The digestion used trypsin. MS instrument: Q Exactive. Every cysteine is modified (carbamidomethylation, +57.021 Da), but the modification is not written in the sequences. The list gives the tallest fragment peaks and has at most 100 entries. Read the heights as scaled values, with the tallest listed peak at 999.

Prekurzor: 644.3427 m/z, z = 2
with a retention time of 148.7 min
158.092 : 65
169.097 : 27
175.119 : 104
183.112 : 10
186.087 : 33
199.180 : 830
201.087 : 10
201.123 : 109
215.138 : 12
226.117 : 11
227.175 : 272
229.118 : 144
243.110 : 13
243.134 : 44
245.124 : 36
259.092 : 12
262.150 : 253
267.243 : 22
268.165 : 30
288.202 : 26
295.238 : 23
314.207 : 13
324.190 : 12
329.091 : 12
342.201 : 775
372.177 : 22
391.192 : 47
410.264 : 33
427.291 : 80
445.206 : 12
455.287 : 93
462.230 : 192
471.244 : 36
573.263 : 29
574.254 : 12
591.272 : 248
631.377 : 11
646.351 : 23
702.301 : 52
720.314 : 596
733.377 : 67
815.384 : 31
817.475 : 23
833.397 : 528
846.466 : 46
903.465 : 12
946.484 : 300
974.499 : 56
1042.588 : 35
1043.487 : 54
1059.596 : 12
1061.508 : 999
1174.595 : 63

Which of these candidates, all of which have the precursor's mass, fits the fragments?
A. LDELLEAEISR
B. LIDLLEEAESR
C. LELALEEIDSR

LIDLLEEAESR, listed as B. For the b and y ions, the match counts are 5 for A, 13 for B and 4 for C.

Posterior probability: 99%
Fragment ions: 175.119 -> y1, 262.150 -> y2, 391.192 -> y3, 462.230 -> y4, 591.272 -> y5, 720.314 -> y6, 833.397 -> y7, 946.484 -> y8, 1061.508 -> y9, 1174.595 -> y10, 227.175 -> b2, 342.201 -> b3, 455.287 -> b4, 158.092 -> y1-NH3, 245.124 -> y2-NH3, 445.206 -> y4-NH3, 573.263 -> y5-H2O, 702.301 -> y6-H2O, 815.384 -> y7-H2O, 324.190 -> b3-H2O, 199.180 -> a2, 314.207 -> a3, 427.291 -> a4, 201.087 -> int EA, 201.123 -> int ID-CO, 215.138 -> int LE-CO, 229.118 -> int ID, 243.134 -> int LE, 259.092 -> int EE, 372.177 -> int LEE, 471.244 -> int DLLE